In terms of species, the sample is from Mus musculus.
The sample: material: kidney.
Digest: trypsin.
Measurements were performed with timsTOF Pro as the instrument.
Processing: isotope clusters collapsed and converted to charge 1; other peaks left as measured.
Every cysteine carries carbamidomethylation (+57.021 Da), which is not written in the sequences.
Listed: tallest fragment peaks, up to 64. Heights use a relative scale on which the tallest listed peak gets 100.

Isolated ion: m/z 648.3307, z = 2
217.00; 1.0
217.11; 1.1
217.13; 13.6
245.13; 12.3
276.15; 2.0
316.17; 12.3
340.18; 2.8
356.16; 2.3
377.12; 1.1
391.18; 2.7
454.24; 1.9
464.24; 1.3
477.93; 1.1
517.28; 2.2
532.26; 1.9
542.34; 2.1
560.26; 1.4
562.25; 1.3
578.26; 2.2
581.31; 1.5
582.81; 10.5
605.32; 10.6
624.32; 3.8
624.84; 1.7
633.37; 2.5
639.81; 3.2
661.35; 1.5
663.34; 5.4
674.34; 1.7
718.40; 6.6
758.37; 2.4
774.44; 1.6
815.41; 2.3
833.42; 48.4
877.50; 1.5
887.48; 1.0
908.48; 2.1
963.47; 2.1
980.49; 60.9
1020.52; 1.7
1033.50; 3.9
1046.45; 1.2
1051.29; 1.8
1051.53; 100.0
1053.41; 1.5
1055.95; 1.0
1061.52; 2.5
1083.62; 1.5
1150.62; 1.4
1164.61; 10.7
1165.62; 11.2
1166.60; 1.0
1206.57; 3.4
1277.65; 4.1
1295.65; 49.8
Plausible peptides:
* MLAFDLK(+86.04)DEK: fairly high, 90%
Modifications: hydroxyisobutyrylation on K7
Elemental formula: C58H94N12O19S
Calculated mass: 1294.6479 Da
Precursor error: -0.8 ppm
Share of listed intensity explained: 85%
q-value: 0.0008
Residues whose order the peaks leave open: E9-K10
Peaks accounted for:
217.00; 1.0 [?]
217.11; 1.1 [?]
217.13; 13.6 [a2]
245.13; 12.3 [b2]
276.15; 2.0 [?]
316.17; 12.3 [b3]
340.18; 2.8 [?]
356.16; 2.3 [?]
377.12; 1.1 [?]
391.18; 2.7 [y3]
454.24; 1.9 [?]
464.24; 1.3 [?]
477.93; 1.1 [?]
517.28; 2.2 [?]
532.26; 1.9 [?]
542.34; 2.1 [?]
560.26; 1.4 [b5-H2O]
562.25; 1.3 [?]
578.26; 2.2 [b5]
581.31; 1.5 [?]
582.81; 10.5 [y9^2+]
605.32; 10.6 [y4]
624.32; 3.8 [?]
624.84; 1.7 [?]
633.37; 2.5 [?]
639.81; 3.2 [precursor-NH3^2+]
661.35; 1.5 [?]
663.34; 5.4 [?]
674.34; 1.7 [?]
718.40; 6.6 [y5]
758.37; 2.4 [?]
774.44; 1.6 [?]
815.41; 2.3 [y6-H2O]
833.42; 48.4 [y6]
877.50; 1.5 [?]
887.48; 1.0 [b7-H2O]
908.48; 2.1 [?]
963.47; 2.1 [y7-NH3]
980.49; 60.9 [y7]
1020.52; 1.7 [b8]
1033.50; 3.9 [y8-H2O]
1046.45; 1.2 [?]
1051.29; 1.8 [?]
1051.53; 100.0 [y8]
1053.41; 1.5 [?]
1055.95; 1.0 [?]
1061.52; 2.5 [?]
1083.62; 1.5 [?]
1150.62; 1.4 [?]
1164.61; 10.7 [y9]
1165.62; 11.2 [y9 isotope]
1166.60; 1.0 [?]
1206.57; 3.4 [?]
1277.65; 4.1 [?]
1295.65; 49.8 [precursor]